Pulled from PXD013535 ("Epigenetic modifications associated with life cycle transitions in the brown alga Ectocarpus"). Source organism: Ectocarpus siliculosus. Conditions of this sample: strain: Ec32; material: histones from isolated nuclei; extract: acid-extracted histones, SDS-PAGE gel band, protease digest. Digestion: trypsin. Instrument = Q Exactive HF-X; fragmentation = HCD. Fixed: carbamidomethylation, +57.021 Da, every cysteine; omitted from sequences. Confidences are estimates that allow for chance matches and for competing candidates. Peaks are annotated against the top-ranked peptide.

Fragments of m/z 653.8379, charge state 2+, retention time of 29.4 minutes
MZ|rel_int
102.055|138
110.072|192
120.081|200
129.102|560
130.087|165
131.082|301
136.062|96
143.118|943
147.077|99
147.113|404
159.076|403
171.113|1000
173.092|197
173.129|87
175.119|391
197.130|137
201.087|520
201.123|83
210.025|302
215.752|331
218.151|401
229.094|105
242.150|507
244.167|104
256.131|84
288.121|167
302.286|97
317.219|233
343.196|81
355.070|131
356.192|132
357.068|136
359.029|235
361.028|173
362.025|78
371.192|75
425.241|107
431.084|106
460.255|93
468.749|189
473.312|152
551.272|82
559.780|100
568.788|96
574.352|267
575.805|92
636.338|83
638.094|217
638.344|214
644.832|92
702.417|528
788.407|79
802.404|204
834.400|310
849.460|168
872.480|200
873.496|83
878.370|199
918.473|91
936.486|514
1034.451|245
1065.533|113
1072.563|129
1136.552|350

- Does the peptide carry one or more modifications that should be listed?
  Yes, namely oxidation on M6.

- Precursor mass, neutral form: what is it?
  Neutral mass = 2 × (m/z − 1.00728) = 1305.661 Da.

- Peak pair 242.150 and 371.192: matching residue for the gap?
  Observed difference: 129.042. Matching residue: glutamate (E). Residue mass: 129.043.

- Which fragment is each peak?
  Imm-E 102.055, y1-18 129.102, y1-17 130.087, int TG-28 131.082, a2 143.118, y1 147.113, int TG 159.076, b2 171.113, int AT 173.092, int AE 201.087, y2-17 201.123, y2 218.151, b3 242.150, int AES 288.121, y3 317.219, y8-17^2 343.196, b4 371.192, y10^2 468.749, y5 473.312, y12-18^2 559.780, y12^2 568.788, y6 574.352, p-18^2 644.832, y8 702.417, y9 849.460, y10-18 918.473, y10 936.486, y11 1065.533, y12-64 1072.563, y12 1136.552

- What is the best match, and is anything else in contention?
  AVAESM(+15.99)GATGVVAK (confidence 99%)